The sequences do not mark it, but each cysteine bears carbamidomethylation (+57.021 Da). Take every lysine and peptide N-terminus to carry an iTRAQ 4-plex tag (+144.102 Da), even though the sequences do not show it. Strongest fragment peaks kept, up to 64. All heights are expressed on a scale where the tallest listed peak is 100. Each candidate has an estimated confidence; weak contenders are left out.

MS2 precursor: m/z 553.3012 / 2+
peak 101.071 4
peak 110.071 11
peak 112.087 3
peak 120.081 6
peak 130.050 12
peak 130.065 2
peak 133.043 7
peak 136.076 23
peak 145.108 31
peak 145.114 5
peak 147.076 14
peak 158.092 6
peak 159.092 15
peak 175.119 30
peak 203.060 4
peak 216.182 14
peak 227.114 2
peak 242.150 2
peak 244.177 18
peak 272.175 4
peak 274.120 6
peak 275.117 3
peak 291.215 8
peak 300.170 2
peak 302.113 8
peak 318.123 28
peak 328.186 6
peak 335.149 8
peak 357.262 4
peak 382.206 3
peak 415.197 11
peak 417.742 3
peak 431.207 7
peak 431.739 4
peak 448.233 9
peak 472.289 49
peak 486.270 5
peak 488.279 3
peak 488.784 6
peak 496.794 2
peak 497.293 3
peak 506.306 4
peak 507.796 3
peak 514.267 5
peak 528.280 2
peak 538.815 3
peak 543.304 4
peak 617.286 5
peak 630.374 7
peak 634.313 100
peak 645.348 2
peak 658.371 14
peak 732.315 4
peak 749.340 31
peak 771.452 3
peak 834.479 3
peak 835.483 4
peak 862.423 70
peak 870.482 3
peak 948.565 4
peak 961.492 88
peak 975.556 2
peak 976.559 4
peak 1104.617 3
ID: VLDWICR (almost certain, 99%)
Elemental formula: C47[13C]3H80N13[15N]O12S
Monoisotopic mass: 1104.5872 Da
Matched intensity: 65%
Source protein: Phosphoenolpyruvate carboxykinase [GTP], mitochondrial (Pck2, Q8BH04)
Protein positions: 554-560
Species: Mus musculus
Residues the ladder does not order: none
Peak assignments: 175.119 y1 | 335.149 y2 | 448.233 y3 | 634.313 y4 | 749.340 y5 | 862.423 y6 | 244.177 b1 | 357.262 b2 | 472.289 b3 | 658.371 b4 | 771.452 b5 | 158.092 y1-NH3 | 318.123 y2-NH3 | 431.207 y3-NH3 | 617.286 y4-NH3 | 732.315 y5-NH3 | 216.182 a1 | 630.374 a4 | 272.175 int(WI-CO) | 274.120 int(IC) | 300.170 int(WI) | 302.113 int(DW) | 415.197 int(LDW) | 528.280 int(LDWI) | 112.087 imm(R-NH3) | 133.043 imm(C(cam)) | 159.092 imm(W) | 145.108 cleaved tag

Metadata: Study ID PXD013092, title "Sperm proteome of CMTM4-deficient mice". The sample is from Mus musculus. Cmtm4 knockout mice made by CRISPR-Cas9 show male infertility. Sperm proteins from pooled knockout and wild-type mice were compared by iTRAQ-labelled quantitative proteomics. Experimental condition: material: sperm; itraq mix: Cmtm4 knockout and wild type. Enzymatic digestion was performed using trypsin. Instrument = Q Exactive.